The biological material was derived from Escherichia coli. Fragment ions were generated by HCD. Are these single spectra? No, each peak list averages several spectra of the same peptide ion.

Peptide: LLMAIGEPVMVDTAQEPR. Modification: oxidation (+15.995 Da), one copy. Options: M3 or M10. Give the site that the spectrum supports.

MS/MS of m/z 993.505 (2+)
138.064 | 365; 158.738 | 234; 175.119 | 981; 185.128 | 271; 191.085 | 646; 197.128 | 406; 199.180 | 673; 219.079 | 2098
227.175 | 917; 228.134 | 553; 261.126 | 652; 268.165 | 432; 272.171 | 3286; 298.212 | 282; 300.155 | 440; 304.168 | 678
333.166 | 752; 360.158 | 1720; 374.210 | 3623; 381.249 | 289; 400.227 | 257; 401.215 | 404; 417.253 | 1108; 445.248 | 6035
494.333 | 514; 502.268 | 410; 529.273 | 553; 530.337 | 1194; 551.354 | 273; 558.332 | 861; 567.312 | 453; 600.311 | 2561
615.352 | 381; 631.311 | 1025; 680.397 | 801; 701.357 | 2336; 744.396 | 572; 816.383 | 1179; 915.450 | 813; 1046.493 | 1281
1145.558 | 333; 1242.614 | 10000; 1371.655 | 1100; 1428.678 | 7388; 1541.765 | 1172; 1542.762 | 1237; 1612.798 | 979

M3 is the site: LLM(ox)AIGEPVMVDTAQEPR. The ions b4 at 445.248, y11 at 1242.614 and y13 at 1428.678 fit M3 and not M10.

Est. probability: 0.99
Explained peaks: y1 175.119, y2 272.171, y3 401.215, y4 529.273, y5 600.311, y6 701.357, y7 816.383, y8 915.450, y9 1046.493, y10 1145.558, y11 1242.614, y12 1371.655, y13 1428.678, y14 1541.765, y15 1612.798, b2 227.175, b3 374.210, b4 445.248, b5 558.332, b6 615.352, b7 744.396, b4-CH4SO 381.249, b5-CH4SO 494.333, b6-CH4SO 551.354, b7-CH4SO 680.397, a2 199.180, a4 417.253, a5 530.337, int(AI) 185.128, int(M(ox)A-CO) 191.085, int(PV) 197.128, int(M(ox)A) 219.079, int(LM(ox)) 261.126, int(IGE) 300.155, y14 iso1 1542.762